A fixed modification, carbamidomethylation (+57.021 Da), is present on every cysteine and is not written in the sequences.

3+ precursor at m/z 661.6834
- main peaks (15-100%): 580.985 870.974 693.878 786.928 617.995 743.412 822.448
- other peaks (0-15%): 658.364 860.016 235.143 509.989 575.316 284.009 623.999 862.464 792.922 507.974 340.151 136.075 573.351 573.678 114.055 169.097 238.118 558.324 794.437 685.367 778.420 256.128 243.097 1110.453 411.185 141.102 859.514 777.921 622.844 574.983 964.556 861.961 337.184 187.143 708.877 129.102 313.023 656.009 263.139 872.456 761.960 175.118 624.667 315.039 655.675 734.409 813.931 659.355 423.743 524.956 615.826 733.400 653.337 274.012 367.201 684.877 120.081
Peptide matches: {"(+42.01)-AEPASVAAESLAGSRARAAR": "99%"}
Mods: acetylation on the N-terminus
Monoisotopic mass: 1982.0293 Da
Error: -0.5 ppm
Explained intensity: 69%
Cleavages seen: 10 of 19
Protein: Exosome complex component RRP40 (EXOSC3, Q9NQT5)
Protein's organism: Homo sapiens
Measured neutral mass: 1982.028 Da
Order taken from the database: S10-A19
Marked peaks:
m/z 114.06: b1
m/z 141.10: internal PA-CO
m/z 169.10: internal PA
m/z 175.12: y1
m/z 238.12: internal PAS-H2O
m/z 243.10: b2
m/z 256.13: internal PAS
m/z 340.15: b3
m/z 411.19: b4
m/z 558.32: y11²⁺
m/z 580.99: y18³⁺
m/z 622.84: y12²⁺
m/z 624.00: y19³⁺
m/z 655.68: parent-H2O³⁺
m/z 656.01: parent-NH3³⁺
m/z 658.36: y13²⁺
m/z 684.88: y14-H2O²⁺
m/z 685.37: y14-NH3²⁺
m/z 693.88: y14²⁺
m/z 734.41: y15-H2O²⁺
m/z 743.41: y15²⁺
m/z 777.92: y16-H2O²⁺
m/z 778.42: y16-NH3²⁺
m/z 786.93: y16²⁺
m/z 813.93: y17-NH3²⁺
m/z 822.45: y17²⁺
m/z 861.96: y18-H2O²⁺
m/z 862.46: y18-NH3²⁺
m/z 870.97: y18²⁺

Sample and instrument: Sample source (organism): Homo sapiens. Peptides were produced with trypsin as the protease. Fragmented using HCD.